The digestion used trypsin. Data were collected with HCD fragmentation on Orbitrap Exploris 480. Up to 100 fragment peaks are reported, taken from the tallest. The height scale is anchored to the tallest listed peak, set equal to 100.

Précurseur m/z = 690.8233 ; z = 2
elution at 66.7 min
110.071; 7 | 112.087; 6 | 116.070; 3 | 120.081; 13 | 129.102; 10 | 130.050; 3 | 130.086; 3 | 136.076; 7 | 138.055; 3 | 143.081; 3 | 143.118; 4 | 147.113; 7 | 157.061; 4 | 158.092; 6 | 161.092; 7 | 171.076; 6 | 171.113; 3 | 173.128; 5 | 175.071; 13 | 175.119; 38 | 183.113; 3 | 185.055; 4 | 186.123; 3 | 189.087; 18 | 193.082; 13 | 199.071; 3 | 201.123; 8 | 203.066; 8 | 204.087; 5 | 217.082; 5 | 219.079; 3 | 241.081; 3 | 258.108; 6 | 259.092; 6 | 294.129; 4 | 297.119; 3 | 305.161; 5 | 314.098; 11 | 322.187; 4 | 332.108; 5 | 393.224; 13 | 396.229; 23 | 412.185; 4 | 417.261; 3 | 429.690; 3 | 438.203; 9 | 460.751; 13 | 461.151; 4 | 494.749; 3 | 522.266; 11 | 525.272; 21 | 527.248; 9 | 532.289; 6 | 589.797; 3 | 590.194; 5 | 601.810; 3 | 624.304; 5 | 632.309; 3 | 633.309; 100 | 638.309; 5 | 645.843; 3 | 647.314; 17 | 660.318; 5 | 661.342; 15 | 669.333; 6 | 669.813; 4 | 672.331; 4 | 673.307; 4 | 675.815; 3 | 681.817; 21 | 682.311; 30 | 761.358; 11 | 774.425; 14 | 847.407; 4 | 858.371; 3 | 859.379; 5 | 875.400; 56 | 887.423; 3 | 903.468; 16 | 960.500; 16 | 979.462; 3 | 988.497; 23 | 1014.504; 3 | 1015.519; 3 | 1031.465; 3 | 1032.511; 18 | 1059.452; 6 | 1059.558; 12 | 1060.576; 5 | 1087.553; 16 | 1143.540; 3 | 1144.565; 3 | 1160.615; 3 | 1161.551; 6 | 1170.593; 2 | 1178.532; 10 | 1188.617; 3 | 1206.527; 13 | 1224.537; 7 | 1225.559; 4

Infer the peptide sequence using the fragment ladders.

Precursor (2+) at m/z 690.8233: neutral mass 1379.632 Da.

y ions: C-terminus first, starting mass water plus a proton (19.018):
y1 175.119: +156.101 = R
y2 322.187: +147.068 = F
y3 393.224: +71.037 = A
y4 522.266: +129.042 = E
From the last y ion to the intact peptide (MH+): 858.37 = an unassigned stretch

Here is the b series, read from the N-terminus and starting from a proton (1.007):
b2 203.066: +202.059 = a gap that may be A + M, or D + S (this step gives no order)
b3 332.108: +129.042 = E
b4 461.151: +129.043 = E
b5 590.194: +129.043 = E
b7 859.379: +269.185 = a gap that may be L/I + R (this step gives no order)
b9 1059.452: +200.073 = a gap that may be A + E (this step gives no order)
b10 1206.527: +147.075 = F
Step from the last b ion to MH+ less water: 156.10 = R

From these steps alone: [202.059 Da]EEE[269.185 Da]EAFR.

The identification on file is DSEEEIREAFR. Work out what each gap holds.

Gap 202.059 -> DS (202.059)
Gap 269.185 -> IR (269.185)
The peptide's calculated mass is 1379.632 Da.

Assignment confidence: 99%
Peak identities:
imm(R-NH3): 112.087
imm(F): 120.081
y(1)-NH3: 158.092
a(2): 175.071
y(1): 175.119
b(2)-H2O: 185.055
internal SE-CO: 189.087
internal SE-H2O: 199.071
b(2): 203.066
internal SE: 217.082
internal EE-H2O: 241.081
internal EE: 259.092
y(2)-NH3: 305.161
b(3)-H2O: 314.098
y(2): 322.187
b(3): 332.108
y(3): 393.224
y(6)++: 396.229
y(7)++: 460.751
b(4): 461.151
y(4): 522.266
y(8)++: 525.272
y(9)++: 589.797
b(5): 590.194
y(10)-H2O++: 624.304
y(10)++: 633.309
y(5)-NH3: 661.342
precursor-H2O++: 681.817
precursor-NH3++: 682.311
y(6)-NH3: 774.425
b(7): 859.379
y(7)-NH3: 903.468
a(9): 1031.465
y(8)-NH3: 1032.511
b(9): 1059.452
y(9)-NH3: 1161.551
a(10): 1178.532
b(10): 1206.527